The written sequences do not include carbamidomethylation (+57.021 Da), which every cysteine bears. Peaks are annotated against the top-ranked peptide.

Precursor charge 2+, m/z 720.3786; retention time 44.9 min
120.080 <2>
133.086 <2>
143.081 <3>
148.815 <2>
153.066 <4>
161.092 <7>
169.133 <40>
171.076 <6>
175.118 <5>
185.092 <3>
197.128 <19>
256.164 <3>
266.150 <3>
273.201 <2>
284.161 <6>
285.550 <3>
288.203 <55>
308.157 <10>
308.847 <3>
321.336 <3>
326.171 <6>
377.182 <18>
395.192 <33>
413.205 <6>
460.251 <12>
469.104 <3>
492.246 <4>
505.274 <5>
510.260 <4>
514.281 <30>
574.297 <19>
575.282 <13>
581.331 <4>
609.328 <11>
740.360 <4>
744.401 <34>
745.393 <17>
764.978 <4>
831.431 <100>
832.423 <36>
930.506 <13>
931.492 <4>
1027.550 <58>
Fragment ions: y1 (175.118); y2 (288.203); y4 (460.251); y5 (574.297); y7 (744.401); y8 (831.431); y9 (930.506); y10 (1027.550); y10^2+ (514.281); b3 (326.171); b4 (413.205); b5 (510.260); b6 (609.328); y10-18^2+ (505.274); b3-18 (308.157); b4-18 (395.192); b5-18 (492.246); a2 (197.128); a6 (581.331); int(SP) (185.092); int(SPV-18) (266.150); int(SPV) (284.161)
Candidate: [Gln->pyro-Glu]-QITSPVSGINGDIR [0.99]
Mods: cyclisation to pyroglutamate on the N-terminus | Error: +0.7 ppm | Source protein: Hepatocyte nuclear factor 4-alpha (HNF4A, P41235) | Location: 164-177 | Organism: Homo sapiens | Measured neutral mass: 1438.743 Da

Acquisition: Species of origin: Homo sapiens. Proteins were subjected to digestion with trypsin. Spectra were acquired by HCD fragmentation.